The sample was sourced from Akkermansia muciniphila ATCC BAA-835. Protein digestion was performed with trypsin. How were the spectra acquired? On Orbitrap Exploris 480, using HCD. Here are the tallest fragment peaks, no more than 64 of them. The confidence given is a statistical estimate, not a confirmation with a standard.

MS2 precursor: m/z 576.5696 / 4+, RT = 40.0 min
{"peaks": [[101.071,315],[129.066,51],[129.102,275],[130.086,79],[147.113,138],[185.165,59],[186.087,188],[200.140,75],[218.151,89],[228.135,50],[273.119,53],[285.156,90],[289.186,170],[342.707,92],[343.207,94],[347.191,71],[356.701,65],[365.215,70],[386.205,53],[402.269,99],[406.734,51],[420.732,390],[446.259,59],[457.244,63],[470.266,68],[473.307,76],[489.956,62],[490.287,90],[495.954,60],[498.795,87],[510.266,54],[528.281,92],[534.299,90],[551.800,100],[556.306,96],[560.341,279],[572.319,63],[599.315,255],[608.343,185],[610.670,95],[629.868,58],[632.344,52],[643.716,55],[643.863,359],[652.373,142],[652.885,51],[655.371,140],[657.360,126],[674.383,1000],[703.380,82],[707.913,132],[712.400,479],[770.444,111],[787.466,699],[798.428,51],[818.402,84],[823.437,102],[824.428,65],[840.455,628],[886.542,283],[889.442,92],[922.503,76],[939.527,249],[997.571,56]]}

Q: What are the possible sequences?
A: RLAERFESLLAKADAWVAEK
P(correct): 0.98

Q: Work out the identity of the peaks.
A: 129.102: y1-H2O, 130.086: y1-NH3, 147.113: y1, 347.191: y3, 446.259: y4, 470.266: b4, 495.954: b13^3+, 534.299: b14^3+, 551.800: b9^2+, 572.319: precursor-NH3^4+, 608.343: b10^2+, 632.344: y5, 643.863: b11^2+, 703.380: y6, 707.913: b12^2+, 818.402: y7, 889.442: y8
Likely also present: ANVKDALQVLNSALAAK/3 at m/z 576.00, with 186.087: b2, 218.151: y2, 285.156: b3, 289.186: y3, 402.269: y4, 473.307: y5, 560.341: y6, 599.315: b6, 674.383: y7, 712.400: b7, 787.466: y8, 840.455: b8, 939.527: b9